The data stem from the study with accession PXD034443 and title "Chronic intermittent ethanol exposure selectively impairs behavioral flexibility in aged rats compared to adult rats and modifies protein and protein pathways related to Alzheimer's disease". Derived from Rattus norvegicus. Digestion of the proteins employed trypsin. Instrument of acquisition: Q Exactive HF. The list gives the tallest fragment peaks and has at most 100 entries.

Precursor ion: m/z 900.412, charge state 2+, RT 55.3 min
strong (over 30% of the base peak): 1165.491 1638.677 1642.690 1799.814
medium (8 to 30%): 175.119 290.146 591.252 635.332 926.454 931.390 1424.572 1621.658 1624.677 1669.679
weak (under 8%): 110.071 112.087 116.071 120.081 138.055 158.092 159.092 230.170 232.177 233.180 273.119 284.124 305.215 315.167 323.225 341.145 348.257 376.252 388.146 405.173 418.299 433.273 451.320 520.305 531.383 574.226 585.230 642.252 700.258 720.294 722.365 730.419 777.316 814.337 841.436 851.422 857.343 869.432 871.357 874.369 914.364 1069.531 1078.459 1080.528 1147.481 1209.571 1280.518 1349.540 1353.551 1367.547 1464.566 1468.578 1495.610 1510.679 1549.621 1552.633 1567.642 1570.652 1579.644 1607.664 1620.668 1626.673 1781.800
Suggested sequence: [+304.2071]-AGSDSFGPGEWDDR
P(correct): 0.99
Elemental formula: C71[13C]7H111N19[15N]2O28 | Protein: Transmembrane BAX inhibitor motif containing 1 (Tmbim1, A0A0G2K356) | Protein positions: 117-130 | Taxon: Rattus norvegicus | Precursor neutral mass: 1798.809 Da | Order taken from the database: none
Fragment annotation: 112.087 imm. R-NH3, 120.081 imm. F, 158.092 y_1-NH3, 159.092 imm. W, 175.119 y_1, 273.119 y_2-NH3, 284.124 int(PGE), 290.146 y_2, 305.215 intact tag, 341.145 int(GPGE), 348.257 a_1, 376.252 b_1, 388.146 y_3-NH3, 405.173 y_3, 433.273 b_2, 520.305 b_3, 574.226 y_4-NH3, 585.230 int(PGEWD), 591.252 y_4, 635.332 b_4, 700.258 int(PGEWDD), 720.294 y_5, 722.365 b_5, 777.316 y_6, 841.436 a_6, 851.422 b_6-H2O, 857.343 y_7-NH3, 869.432 b_6, 874.369 y_7, 914.364 y_8-NH3, 926.454 b_7, 931.390 y_8, 1078.459 y_9, 1080.528 b_9, 1147.481 y_10-H2O, 1165.491 y_10, 1209.571 b_10, 1280.518 y_11, 1349.540 y_12-H2O, 1367.547 y_12, 1424.572 y_13, 1510.679 b_12, 1799.814 prec